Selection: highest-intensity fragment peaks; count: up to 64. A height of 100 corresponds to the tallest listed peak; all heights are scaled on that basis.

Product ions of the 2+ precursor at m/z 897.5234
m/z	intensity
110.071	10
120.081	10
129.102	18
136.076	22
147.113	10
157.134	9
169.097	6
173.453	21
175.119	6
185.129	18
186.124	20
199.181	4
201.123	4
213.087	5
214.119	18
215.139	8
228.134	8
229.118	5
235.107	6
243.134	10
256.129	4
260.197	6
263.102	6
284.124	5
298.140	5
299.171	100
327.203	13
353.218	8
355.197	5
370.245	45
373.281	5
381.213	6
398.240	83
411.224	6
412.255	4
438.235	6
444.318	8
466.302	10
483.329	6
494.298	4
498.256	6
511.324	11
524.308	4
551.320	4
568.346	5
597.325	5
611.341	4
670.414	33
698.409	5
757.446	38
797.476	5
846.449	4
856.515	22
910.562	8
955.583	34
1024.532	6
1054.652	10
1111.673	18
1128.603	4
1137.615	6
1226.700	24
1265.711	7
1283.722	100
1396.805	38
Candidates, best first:
1. ALNVIGN[+0.9840]GVVVSPEALIK - very strong
Error: +1.3 ppm
Bonds covered: 15 of 17
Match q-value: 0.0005
Organism: Sulfurospirillum multivorans
Measured neutral mass: 1793.032 Da
Order taken from the database: A1-L2, P13-E14
Assigned peaks: 147.11 = y1 | 260.20 = y2 | 373.28 = y3 | 444.32 = y4 | 670.41 = y6 | 757.45 = y7 | 856.52 = y8 | 955.58 = y9 | 1054.65 = y10 | 1111.67 = y11 | 1226.70 = y12 | 1283.72 = y13 | 1396.81 = y14 | 185.13 = b2 | 299.17 = b3 | 398.24 = b4 | 511.32 = b5 | 568.35 = b6 | 129.10 = y1-H2O | 1265.71 = y13-H2O | 381.21 = b4-NH3 | 494.30 = b5-NH3 | 551.32 = b6-NH3 | 157.13 = a2 | 370.25 = a4 | 483.33 = a5 | 186.12 = internal-NV-CO | 214.12 = internal-NV | 228.13 = internal-LN | 298.14 = internal-PEA | 327.20 = internal-LNV | 411.22 = internal-PEAL | 524.31 = internal-PEALI

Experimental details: Organisms in this study: Sulfurospirillum multivorans and Sulfurospirillum cavolei NBRC 109482. The sample: material: cells; extract: crude extract, short SDS gel cleanup. The proteins had been digested by trypsin. Fragment spectra were generated by HCD and measured on Orbitrap Fusion.